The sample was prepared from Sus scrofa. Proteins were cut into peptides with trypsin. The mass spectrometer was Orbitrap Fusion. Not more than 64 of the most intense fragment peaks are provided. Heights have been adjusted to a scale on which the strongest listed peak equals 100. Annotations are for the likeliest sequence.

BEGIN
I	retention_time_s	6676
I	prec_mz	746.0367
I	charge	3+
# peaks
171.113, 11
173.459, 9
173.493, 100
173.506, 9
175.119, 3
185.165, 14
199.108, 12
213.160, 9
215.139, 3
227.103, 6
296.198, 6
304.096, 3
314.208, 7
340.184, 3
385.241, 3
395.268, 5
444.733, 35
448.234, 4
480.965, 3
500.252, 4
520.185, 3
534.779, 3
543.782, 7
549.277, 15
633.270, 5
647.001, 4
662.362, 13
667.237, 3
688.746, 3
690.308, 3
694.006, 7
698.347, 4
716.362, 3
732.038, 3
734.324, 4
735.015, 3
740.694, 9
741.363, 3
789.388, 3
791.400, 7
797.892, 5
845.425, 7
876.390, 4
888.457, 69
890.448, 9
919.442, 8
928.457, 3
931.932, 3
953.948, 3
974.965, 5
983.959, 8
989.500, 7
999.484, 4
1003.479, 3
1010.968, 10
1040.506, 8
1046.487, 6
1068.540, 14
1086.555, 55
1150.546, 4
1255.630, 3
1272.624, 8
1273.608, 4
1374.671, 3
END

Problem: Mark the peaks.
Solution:
ion	m/z
y(7)	888.457
y(9)	1086.555
y(7)++	444.733
y(4)	549.277
a(2)	185.165
y(9)-H2O	1068.540
y(5)	662.362
int. PT	199.108
int. VA	171.113
b(2)	213.160
y(11)	1272.624
y(8)	989.500
y(6)	791.400
b(3)	314.208
y(9)++	543.782
b(8)-H2O	845.425
b(3)-H2O	296.198
int. EP	227.103
b(4)-H2O	395.268
y(3)	448.234
b(7)-H2O	698.347
b(11)	1150.546
int. LTVA	385.241
int. LT	215.139
y(9)-H2O++	534.779
y(1)	175.119
b(10)-H2O	1003.479
b(7)	716.362
int. AC(cm)A	304.096
int. PEI	340.184

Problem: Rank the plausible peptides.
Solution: VLTVAC(cm)AFTGEPTPEITWSR (confidence 0.99)